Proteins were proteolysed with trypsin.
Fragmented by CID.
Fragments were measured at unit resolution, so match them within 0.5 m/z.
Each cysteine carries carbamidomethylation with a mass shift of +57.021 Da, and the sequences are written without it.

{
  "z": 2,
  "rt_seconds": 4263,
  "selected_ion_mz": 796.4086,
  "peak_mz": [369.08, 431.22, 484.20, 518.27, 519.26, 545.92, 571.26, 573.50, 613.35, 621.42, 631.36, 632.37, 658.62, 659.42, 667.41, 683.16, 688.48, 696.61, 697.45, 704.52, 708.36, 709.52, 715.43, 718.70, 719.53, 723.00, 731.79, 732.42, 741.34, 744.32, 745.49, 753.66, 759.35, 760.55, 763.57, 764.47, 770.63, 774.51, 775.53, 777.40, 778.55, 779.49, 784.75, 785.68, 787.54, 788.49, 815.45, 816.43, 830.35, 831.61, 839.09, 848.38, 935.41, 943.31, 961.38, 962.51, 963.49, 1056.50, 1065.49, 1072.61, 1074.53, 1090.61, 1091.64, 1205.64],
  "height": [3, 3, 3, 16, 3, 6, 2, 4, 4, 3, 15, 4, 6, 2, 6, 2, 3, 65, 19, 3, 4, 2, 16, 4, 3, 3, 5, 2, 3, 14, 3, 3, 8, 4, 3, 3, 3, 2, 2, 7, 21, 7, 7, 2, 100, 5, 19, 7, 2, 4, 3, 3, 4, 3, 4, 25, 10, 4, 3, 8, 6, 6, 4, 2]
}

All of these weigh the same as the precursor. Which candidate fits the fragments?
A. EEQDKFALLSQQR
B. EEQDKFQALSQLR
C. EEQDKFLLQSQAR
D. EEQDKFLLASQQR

EEQDKFALLSQQR, listed as A.

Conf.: 99%
Interpreted peaks: 431.22 y3, 518.27 y4, 631.36 y5, 744.32 y6, 815.45 y7, 962.51 y8, 1090.61 y9, 1205.64 y10, 777.40 b6, 848.38 b7, 961.38 b8, 1074.53 b9, 1072.61 y9-H2O, 369.08 b3-H2O, 484.20 b4-H2O, 759.35 b6-H2O, 830.35 b7-H2O, 1056.50 b9-H2O, 787.54 precursor-H2O++, 519.26 y4 13C, 632.37 y5 13C, 745.49 y6 13C, 816.43 y7 13C, 963.49 y8 13C, 1091.64 y9 13C